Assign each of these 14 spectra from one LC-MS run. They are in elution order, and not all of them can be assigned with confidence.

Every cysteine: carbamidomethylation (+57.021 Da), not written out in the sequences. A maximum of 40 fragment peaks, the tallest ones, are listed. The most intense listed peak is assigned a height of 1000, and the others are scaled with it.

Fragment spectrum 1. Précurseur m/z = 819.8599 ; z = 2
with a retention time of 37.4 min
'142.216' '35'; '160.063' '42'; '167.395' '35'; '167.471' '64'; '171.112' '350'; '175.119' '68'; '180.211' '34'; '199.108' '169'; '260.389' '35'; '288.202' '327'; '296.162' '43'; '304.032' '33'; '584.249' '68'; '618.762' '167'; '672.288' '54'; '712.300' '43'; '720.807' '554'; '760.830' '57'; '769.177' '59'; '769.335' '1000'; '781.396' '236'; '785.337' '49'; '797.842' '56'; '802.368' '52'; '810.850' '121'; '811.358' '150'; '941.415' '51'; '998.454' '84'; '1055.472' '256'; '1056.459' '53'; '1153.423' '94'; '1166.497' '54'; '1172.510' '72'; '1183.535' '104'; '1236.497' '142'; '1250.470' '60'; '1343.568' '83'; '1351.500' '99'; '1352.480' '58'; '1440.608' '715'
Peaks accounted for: 171.112 is a_2+ | 175.119 is y_1+ | 199.108 is b_2+ | 288.202 is y_2+ | 296.162 is b_3+ | 584.249 is b_5+ | 672.288 is y_12++ | 712.300 is y_13-NH3++ | 720.807 is y_13++ | 760.830 is y_14-NH3++ | 769.335 is y_14++ | 781.396 is y_7+ | 810.850 is parent-H2O++ | 811.358 is parent-NH3++ | 941.415 is y_8+ | 998.454 is y_9+ | 1055.472 is y_10+ | 1166.497 is y_11-NH3+ | 1183.535 is y_11+ | 1236.497 is b_12+ | 1343.568 is y_12+ | 1351.500 is b_13+ | 1440.608 is y_13+
Shortlist:
#1 TPPCQGGCPSGHDIR [99%]

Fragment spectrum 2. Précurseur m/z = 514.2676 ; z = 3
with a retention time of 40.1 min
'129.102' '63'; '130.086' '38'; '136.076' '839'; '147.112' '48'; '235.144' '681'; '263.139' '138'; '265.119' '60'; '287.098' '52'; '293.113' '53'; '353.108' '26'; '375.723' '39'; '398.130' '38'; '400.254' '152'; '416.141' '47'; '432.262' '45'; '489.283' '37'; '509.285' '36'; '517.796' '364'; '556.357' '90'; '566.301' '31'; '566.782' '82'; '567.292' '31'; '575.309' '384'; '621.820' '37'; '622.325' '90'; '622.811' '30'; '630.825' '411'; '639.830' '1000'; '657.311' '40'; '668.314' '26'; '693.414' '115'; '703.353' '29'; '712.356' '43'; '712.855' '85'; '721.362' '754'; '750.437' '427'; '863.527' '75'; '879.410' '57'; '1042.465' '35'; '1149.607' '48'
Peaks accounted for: 129.102 is y_1-H2O+ | 130.086 is y_1-NH3+ | 136.076 is Imm-Y | 147.112 is y_1+ | 235.144 is a_2+ | 263.139 is b_2+ | 265.119 is int(YE-CO) | 287.098 is int(DGN) | 293.113 is int(YE) | 375.723 is y_7++ | 400.254 is y_4+ | 416.141 is int(EDGN) | 432.262 is y_8++ | 489.283 is y_9++ | 509.285 is y_10-NH3++ | 517.796 is y_10++ | 556.357 is y_5+ | 566.301 is y_11-H2O++ | 575.309 is y_11++ | 630.825 is y_12-H2O++ | 639.830 is y_12++ | 693.414 is y_6+ | 712.356 is y_13-H2O++ | 712.855 is y_13-NH3++ | 721.362 is y_13++ | 750.437 is y_7+ | 863.527 is y_8+ | 1149.607 is y_11+
Shortlist:
#1 VYEDGNIGHRPGVK [99%]

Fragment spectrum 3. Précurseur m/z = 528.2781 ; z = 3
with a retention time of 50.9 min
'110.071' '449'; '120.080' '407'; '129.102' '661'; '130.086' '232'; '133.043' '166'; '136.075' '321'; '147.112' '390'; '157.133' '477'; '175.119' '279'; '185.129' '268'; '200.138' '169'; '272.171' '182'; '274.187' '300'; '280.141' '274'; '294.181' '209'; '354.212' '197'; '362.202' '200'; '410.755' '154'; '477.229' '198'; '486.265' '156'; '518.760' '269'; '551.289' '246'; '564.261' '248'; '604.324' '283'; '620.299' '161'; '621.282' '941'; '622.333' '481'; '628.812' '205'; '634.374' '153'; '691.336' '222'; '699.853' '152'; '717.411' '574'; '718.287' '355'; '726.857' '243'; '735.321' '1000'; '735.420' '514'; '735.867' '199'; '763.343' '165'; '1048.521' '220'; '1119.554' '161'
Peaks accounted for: 110.071 is Imm-H | 129.102 is y_1-H2O+ | 130.086 is y_1-NH3+ | 147.112 is y_1+ | 157.133 is a_2+ | 185.129 is b_2+ | 280.141 is int(AAH) | 362.202 is y_3+ | 477.229 is y_4+ | 564.261 is y_5+ | 604.324 is b_7-H2O+ | 620.299 is y_12-NH3++ | 621.282 is y_6+ | 622.333 is b_7+ | 628.812 is y_12++ | 691.336 is y_14-NH3++ | 699.853 is y_14++ | 726.857 is y_15-NH3++ | 735.321 is y_7+ | 735.420 is b_8+ | 1048.521 is y_10+ | 1119.554 is y_11+
Shortlist:
#1 LAAAHASLLNGSDNTK [99%]

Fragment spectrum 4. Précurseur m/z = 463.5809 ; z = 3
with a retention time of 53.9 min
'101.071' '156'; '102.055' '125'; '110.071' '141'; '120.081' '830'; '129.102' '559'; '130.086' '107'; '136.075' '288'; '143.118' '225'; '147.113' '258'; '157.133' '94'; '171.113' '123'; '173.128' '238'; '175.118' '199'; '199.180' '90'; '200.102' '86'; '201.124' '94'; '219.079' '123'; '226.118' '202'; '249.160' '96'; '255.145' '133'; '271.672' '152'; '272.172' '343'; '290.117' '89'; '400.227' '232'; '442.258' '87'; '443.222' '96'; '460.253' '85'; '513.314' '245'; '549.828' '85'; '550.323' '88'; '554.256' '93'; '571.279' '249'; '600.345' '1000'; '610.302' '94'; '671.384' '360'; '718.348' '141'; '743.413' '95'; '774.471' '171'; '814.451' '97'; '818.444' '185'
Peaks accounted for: 101.071 is Imm-Q | 120.081 is Imm-F | 173.128 is int(SL-CO) | 175.118 is y_1+ | 200.102 is int(QA) | 201.124 is int(SL) | 226.118 is b_2-H2O+ | 255.145 is y_2-NH3+ | 272.172 is y_2+ | 400.227 is y_3+ | 443.222 is b_4+ | 513.314 is y_4+ | 554.256 is b_5-NH3+ | 571.279 is b_5+ | 600.345 is y_5+ | 671.384 is y_6+ | 718.348 is b_6+ | 818.444 is y_7+
Shortlist:
#1 DKQAQFASLQPR [98%]

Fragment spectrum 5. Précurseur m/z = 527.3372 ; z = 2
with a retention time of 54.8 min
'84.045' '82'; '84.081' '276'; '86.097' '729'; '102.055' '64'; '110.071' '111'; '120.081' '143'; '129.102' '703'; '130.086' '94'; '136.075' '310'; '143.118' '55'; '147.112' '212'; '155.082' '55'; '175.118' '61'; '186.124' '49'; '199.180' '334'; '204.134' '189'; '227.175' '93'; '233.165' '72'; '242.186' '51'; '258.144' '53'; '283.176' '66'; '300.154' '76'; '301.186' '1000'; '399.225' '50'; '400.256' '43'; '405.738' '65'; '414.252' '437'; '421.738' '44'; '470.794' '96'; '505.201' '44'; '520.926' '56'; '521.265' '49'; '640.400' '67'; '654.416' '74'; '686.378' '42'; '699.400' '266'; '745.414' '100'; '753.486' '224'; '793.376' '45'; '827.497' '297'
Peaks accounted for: 84.045 is Imm-E-H2O | 84.081 is Imm-K-NH3 | 86.097 is Imm-L/I | 102.055 is Imm-E | 129.102 is y_1-H2O+ | 130.086 is y_1-NH3+ | 147.112 is y_1+ | 155.082 is int(PG) | 186.124 is y_2-H2O+ | 199.180 is a_2+ | 204.134 is y_2+ | 227.175 is b_2+ | 242.186 is int(LK) | 283.176 is y_3-H2O+ | 300.154 is int(GEL) | 301.186 is y_3+ | 399.225 is int(GELV) | 400.256 is y_4+ | 405.738 is y_8-NH3++ | 414.252 is y_8++ | 470.794 is y_9++ | 654.416 is b_6+ | 699.400 is y_7+ | 753.486 is b_7+ | 827.497 is y_8+
Shortlist:
#1 LLKGELVPGK [99%]

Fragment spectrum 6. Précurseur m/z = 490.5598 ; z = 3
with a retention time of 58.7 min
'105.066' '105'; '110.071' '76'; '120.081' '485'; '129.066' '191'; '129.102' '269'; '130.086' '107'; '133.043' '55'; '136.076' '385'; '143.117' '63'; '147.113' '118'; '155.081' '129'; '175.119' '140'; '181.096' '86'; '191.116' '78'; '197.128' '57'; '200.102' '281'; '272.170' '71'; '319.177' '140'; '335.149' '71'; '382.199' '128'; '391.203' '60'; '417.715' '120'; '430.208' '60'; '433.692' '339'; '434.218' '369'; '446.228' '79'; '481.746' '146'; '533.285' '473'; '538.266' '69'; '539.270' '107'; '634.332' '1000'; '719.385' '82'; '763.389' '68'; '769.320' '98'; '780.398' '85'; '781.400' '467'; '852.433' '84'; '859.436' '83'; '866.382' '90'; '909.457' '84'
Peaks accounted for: 110.071 is Imm-H | 129.102 is y_1-H2O+ | 130.086 is y_1-NH3+ | 133.043 is Imm-C(cam) | 136.076 is Imm-Y | 147.113 is y_1+ | 859.436 is y_8+
Shortlist:
#1 YCTWNVAHAYGK [60%]

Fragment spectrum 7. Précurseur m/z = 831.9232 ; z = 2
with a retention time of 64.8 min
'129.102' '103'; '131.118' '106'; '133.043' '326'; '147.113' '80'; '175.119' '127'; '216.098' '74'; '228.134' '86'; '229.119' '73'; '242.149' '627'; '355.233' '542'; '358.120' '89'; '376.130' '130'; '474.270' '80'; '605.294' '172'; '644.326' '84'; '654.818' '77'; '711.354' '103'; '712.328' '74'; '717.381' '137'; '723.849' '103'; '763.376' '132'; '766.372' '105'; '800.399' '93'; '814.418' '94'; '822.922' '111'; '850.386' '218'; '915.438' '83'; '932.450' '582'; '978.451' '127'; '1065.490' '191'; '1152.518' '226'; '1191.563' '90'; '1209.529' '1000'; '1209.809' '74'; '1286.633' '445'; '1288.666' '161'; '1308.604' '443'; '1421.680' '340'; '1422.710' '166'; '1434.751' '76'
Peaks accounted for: 175.119 is y_1+ | 216.098 is int(SQ) | 242.149 is b_2+ | 355.233 is b_3+ | 474.270 is y_4+ | 654.818 is y_13++ | 711.354 is y_14++ | 766.372 is y_15-H2O++ | 822.922 is parent-H2O++ | 850.386 is y_8+ | 978.451 is y_9+ | 1065.490 is y_10+ | 1152.518 is y_11+ | 1209.529 is y_12+ | 1308.604 is y_13+ | 1421.680 is y_14+
Shortlist:
#1 IQLVGSSQSSSDDAIR [99%]

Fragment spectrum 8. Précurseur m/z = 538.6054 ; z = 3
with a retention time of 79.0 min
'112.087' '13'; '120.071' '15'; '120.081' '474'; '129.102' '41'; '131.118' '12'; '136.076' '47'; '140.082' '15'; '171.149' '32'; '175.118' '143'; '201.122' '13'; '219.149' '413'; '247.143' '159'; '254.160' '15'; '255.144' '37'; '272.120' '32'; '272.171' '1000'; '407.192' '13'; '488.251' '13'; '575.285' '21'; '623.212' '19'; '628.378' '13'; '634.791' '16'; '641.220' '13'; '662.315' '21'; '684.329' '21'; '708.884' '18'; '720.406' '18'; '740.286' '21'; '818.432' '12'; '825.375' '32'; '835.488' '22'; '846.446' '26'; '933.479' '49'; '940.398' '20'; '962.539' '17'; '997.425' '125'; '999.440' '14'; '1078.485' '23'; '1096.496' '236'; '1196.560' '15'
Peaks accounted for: 112.087 is Imm-R-NH3 | 120.081 is Imm-F | 136.076 is Imm-Y | 175.118 is y_1+ | 219.149 is a_2+ | 247.143 is b_2+ | 254.160 is y_2-H2O+ | 255.144 is y_2-NH3+ | 272.171 is y_2+ | 488.251 is int(MIKD) | 628.378 is y_5+ | 684.329 is y_12++ | 846.446 is y_7+ | 933.479 is y_8+
Shortlist:
#1 FVVGDYSSMIKDPR [99%]

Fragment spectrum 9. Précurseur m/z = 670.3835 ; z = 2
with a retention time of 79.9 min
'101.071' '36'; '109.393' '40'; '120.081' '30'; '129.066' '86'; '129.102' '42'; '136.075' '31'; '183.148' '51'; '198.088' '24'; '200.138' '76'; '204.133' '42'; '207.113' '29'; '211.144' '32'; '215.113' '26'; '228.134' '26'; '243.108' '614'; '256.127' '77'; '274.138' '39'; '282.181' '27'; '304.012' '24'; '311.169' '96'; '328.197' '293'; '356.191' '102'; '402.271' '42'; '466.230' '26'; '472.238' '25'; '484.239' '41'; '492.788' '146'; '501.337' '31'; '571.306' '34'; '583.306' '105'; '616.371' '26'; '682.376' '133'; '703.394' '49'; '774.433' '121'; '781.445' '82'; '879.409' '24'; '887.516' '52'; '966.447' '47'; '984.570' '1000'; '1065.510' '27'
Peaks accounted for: 101.071 is a_2+ | 129.066 is b_2+ | 129.102 is y_1-H2O+ | 183.148 is int(IP-CO) | 200.138 is int(NI-CO) | 204.133 is y_2+ | 211.144 is int(IP) | 215.113 is a_3+ | 228.134 is int(NI) | 243.108 is b_3+ | 282.181 is int(PIA) | 328.197 is a_4+ | 356.191 is b_4+ | 402.271 is y_4+ | 484.239 is int(PIASD) | 492.788 is y_10++ | 501.337 is y_5+ | 583.306 is int(PIASDV) | 703.394 is y_7+ | 774.433 is y_8+ | 887.516 is y_9+ | 984.570 is y_10+
Shortlist:
#1 GANIPIASDVVVGK [99%]

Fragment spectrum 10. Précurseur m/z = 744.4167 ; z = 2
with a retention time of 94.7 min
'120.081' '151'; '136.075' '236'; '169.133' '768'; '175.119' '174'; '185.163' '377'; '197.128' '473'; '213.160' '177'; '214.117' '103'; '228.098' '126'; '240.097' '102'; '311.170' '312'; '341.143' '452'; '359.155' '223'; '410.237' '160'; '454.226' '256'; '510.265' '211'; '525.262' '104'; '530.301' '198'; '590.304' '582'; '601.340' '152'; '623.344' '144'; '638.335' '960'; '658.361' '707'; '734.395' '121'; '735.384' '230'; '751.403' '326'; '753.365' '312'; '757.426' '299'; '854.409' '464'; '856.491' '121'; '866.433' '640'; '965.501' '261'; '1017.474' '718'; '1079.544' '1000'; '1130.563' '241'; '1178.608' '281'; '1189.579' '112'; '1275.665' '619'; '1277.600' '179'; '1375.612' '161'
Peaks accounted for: 120.081 is Imm-F | 169.133 is int(PV-CO) | 175.119 is y_1+ | 185.163 is a_2+ | 197.128 is int(PV) | 213.160 is b_2+ | 214.117 is int(VN) | 311.170 is int(PVN) | 410.237 is int(PVNV) | 510.265 is y_4+ | 525.262 is int(PVNVD) | 623.344 is y_5+ | 638.335 is y_11++ | 751.403 is y_6+ | 866.433 is y_7+ | 965.501 is y_8+ | 1079.544 is y_9+ | 1178.608 is y_10+ | 1275.665 is y_11+
Shortlist:
#1 VIPVNVDQITSFR [99%]

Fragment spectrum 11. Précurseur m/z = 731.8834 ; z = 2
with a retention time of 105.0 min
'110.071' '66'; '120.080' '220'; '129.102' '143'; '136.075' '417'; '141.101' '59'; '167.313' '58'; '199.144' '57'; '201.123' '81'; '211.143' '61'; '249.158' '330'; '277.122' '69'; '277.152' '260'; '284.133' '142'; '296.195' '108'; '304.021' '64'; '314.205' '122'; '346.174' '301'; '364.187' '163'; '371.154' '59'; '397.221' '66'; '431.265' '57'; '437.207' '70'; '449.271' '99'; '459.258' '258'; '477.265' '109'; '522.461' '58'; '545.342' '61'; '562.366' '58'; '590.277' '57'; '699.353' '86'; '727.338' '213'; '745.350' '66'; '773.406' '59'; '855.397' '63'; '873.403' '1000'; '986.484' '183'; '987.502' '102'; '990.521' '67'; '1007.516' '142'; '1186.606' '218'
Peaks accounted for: 110.071 is Imm-H | 136.075 is Imm-Y | 201.123 is int(LS) | 211.143 is int(LP) | 249.158 is a_2+ | 277.152 is b_2+ | 284.133 is y_2+ | 296.195 is int(LSL-H2O) | 314.205 is int(LSL) | 346.174 is b_3-H2O+ | 364.187 is b_3+ | 397.221 is y_3+ | 437.207 is y_7++ | 449.271 is a_4+ | 459.258 is b_4-H2O+ | 477.265 is b_4+ | 590.277 is int(PYTDL) | 727.338 is int(PYTDLH) | 855.397 is y_7-H2O+ | 873.403 is y_7+ | 986.484 is y_8+ | 1186.606 is y_10+
Shortlist:
#1 YLSLLPYTDLHQ [99%]

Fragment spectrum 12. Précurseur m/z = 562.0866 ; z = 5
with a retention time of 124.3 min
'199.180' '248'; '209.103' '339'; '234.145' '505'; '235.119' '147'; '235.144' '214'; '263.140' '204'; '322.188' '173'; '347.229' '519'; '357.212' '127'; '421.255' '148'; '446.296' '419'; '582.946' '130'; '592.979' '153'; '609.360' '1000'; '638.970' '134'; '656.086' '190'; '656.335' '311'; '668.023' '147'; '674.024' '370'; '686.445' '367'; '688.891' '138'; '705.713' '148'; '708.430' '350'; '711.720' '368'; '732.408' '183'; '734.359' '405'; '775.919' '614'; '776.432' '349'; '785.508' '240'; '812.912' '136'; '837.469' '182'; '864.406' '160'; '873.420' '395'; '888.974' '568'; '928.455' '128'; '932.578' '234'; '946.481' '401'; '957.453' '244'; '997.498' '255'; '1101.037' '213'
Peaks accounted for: 234.145 is y_2+ | 322.188 is int(LAH) | 347.229 is y_3+ | 421.255 is int(VLAH) | 446.296 is y_4+ | 609.360 is y_5+ | 708.430 is y_6+ | 734.359 is y_19+++ | 837.469 is y_7+ | 864.406 is y_14-H2O++ | 873.420 is y_14++ | 997.498 is y_8+ | 1101.037 is y_19++
Shortlist:
#1 GQVLAHPGSITPHTHFECEVYVLSK [90%]

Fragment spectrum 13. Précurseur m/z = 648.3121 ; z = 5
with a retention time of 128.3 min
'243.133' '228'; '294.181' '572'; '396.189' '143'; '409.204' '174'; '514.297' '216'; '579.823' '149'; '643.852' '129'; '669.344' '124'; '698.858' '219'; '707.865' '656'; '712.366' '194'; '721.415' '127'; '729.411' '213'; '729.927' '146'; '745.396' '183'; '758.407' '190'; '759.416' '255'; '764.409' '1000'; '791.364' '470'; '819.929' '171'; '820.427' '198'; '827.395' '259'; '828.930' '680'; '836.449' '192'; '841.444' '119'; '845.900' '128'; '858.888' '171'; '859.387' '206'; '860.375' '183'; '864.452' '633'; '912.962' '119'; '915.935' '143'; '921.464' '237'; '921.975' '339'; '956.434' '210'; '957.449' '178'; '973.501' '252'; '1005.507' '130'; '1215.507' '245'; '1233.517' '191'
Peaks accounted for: 243.133 is b_2+ | 294.181 is y_2+ | 409.204 is y_3+ | 698.858 is y_12-H2O++ | 707.865 is y_12++ | 712.366 is b_6-H2O+ | 721.415 is y_6+ | 764.409 is y_13++ | 819.929 is y_14-H2O++ | 820.427 is y_14-NH3++ | 827.395 is b_7-H2O+ | 828.930 is y_14++ | 836.449 is y_7+ | 864.452 is y_15++ | 912.962 is y_16-NH3++ | 921.464 is y_16++ | 956.434 is b_8-H2O+ | 973.501 is y_8+ | 1215.507 is b_11-H2O+ | 1233.517 is b_11+
Shortlist:
#1 ELMDKIDESGDYNAEIEQALHDALKDFK [90%]

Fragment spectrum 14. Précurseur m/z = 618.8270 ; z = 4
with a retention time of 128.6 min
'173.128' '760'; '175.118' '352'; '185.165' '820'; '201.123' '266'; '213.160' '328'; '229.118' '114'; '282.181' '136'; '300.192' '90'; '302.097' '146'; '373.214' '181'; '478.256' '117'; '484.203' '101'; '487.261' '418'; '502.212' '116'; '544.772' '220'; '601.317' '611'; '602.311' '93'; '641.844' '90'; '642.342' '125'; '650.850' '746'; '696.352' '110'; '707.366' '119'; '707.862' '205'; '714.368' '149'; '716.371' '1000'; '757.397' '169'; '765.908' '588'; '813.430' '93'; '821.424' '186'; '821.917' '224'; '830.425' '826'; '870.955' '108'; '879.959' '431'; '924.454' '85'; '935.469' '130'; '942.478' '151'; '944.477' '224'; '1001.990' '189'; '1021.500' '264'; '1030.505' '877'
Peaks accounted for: 173.128 is int(SL-CO) | 175.118 is y_1+ | 185.165 is a_2+ | 201.123 is int(SL) | 213.160 is b_2+ | 229.118 is int(EV) | 282.181 is b_3-H2O+ | 300.192 is b_3+ | 302.097 is int(GDE) | 478.256 is y_7-H2O++ | 487.261 is y_7++ | 544.772 is y_8++ | 601.317 is y_9++ | 641.844 is y_10-H2O++ | 642.342 is y_10-NH3++ | 650.850 is y_10++ | 696.352 is b_7-H2O+ | 707.366 is y_11-H2O++ | 707.862 is y_11-NH3++ | 714.368 is b_7+ | 716.371 is y_11++ | 757.397 is y_12-NH3++ | 765.908 is y_12++ | 813.430 is b_8+ | 821.424 is y_13-H2O++ | 821.917 is y_13-NH3++ | 830.425 is y_13++ | 870.955 is y_14-H2O++ | 879.959 is y_14++ | 924.454 is b_9-H2O+ | 935.469 is y_15-H2O++ | 942.478 is b_9+ | 944.477 is y_15++ | 1001.990 is y_16++ | 1021.500 is y_17-H2O++ | 1030.505 is y_17++
Shortlist:
#1 IVSLGDEVEVMVLDIDEERRR [99%]

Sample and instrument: The sample: organism: Loripes orbiculatus with symbionts (Candidatus Thiodiazotropha taylori, Shewanella sp.); material: gill tissue; setting: intertidal seagrass sediment. Peptides were produced with trypsin as the protease. Data were collected with HCD fragmentation on Q Exactive HF.